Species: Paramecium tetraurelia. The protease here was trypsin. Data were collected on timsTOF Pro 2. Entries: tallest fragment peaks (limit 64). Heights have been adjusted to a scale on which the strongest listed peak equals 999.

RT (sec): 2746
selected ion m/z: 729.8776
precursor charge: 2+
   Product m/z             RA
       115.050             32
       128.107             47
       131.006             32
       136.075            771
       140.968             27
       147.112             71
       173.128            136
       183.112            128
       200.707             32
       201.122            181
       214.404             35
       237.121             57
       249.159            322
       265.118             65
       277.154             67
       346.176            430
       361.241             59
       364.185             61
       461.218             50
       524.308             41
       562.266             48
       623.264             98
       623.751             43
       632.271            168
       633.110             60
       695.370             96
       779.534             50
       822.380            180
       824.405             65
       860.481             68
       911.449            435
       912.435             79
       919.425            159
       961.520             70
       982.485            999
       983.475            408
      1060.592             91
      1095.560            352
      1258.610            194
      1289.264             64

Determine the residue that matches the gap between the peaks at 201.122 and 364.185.
The gap amounts to 163.063; the matching residue is tyrosine (Y) at residue mass 163.063.

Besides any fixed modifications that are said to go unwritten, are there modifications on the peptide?
No modifications to list.

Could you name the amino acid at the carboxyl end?
It is lysine (K).

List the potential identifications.
VTYIASEGNYTLK
Match probability: 0.99
Could also be: none

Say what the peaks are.
136.075 -> imm Y, 147.112 -> y1, 173.128 -> a2, 183.112 -> b2-18, 201.122 -> b2, 237.121 -> int(TY-28), 249.159 -> int(YI-28), 265.118 -> int(TY), 277.154 -> int(YI), 346.176 -> b3-18, 361.241 -> y3, 364.185 -> b3, 524.308 -> y4, 695.370 -> y6, 824.405 -> y7, 911.449 -> y8, 982.485 -> y9, 1095.560 -> y10, 1258.610 -> y11

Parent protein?
H(+)-transporting two-sector ATPase (vhaA3, Q4UJ84), residues 178 to 190.

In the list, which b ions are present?
b2 and b3.